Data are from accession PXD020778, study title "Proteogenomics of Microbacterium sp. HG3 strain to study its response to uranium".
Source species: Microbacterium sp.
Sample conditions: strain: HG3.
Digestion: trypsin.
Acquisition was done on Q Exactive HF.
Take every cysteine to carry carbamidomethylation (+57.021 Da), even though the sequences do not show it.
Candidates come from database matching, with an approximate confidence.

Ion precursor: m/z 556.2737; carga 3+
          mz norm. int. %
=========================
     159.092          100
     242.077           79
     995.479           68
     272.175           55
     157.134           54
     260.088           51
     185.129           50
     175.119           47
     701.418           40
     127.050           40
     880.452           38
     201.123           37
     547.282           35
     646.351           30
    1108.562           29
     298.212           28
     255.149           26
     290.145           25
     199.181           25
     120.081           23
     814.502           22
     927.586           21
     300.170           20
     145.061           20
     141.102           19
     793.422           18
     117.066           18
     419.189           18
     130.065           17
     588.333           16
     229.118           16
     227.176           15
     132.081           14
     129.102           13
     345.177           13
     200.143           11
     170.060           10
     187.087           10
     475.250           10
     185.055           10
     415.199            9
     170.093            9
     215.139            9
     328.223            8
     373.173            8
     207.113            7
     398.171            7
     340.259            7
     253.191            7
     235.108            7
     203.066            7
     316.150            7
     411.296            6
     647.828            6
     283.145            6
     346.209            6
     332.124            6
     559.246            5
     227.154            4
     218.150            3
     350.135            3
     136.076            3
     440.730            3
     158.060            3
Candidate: GSDLWLDSFVKEDR (confidence 99%)
PTMs: none | Formula: C74H111N19O25 | Mass error: -0.3 ppm | Matched intensity: 64% | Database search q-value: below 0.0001 | Order taken from the database: G1-S2
Peaks accounted for: 175.119 y1+ | 290.145 y2+ | 419.189 y3+ | 547.282 y4+ | 646.351 y5+ | 793.422 y6+ | 880.452 y7+ | 440.730 y7++ | 995.479 y8+ | 1108.562 y9+ | 647.828 y10++ | 145.061 b2+ | 260.088 b3+ | 373.173 b4+ | 559.246 b5+ | 127.050 b2-H2O+ | 242.077 b3-H2O+ | 117.066 a2+ | 345.177 a4+ | 185.055 internal-SD-H2O | 201.123 internal-DL-CO | 203.066 internal-SD | 207.113 internal-SF-CO | 229.118 internal-DL | 235.108 internal-SF | 272.175 internal-LW-CO | 300.170 internal-LW | 316.150 internal-SDL | 332.124 internal-DSF-H2O | 350.135 internal-DSF | 415.199 internal-DLW | 120.081 imm F | 159.092 imm W
Looks chimeric with: AILILLEQAK [z=2] - 185.129 b2+ | 218.150 y2+ | 298.212 b3+ | 346.209 y3+ | 411.296 b4+ | 475.250 y4+ | 588.333 y5+ | 701.418 y6+ | 814.502 y7+ | 927.586 y8+